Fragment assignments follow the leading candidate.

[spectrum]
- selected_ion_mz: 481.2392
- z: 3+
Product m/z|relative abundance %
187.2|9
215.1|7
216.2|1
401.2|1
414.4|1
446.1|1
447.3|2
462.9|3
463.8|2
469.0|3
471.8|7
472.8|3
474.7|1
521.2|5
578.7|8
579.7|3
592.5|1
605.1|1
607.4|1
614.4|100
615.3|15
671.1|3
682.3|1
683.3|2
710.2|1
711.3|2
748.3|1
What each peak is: y9^2 = 521.2; y10^2 +D = 578.7; y11^2 +A = 614.4; y12^2 +L = 671.1; b2 +TL = 215.1; a2 = 187.2
Suggested sequence: TLADDRPDSPAQR
ID confidence: 0.99
Mods: none
Formula: C58H96N20O23
Error: +0.0 ppm
Matched intensity: 71%
Backbone bonds with an ion: 4 of 12
Protein's organism: Ceratopteris richardii
Order not shown by the fragments: D5-R13

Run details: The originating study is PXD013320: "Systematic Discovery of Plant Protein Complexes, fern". The sample was sourced from Ceratopteris richardii. The enzyme used for digestion was trypsin. What were the spectra measured on? Orbitrap Fusion. Fragment tolerance: 0.5 m/z.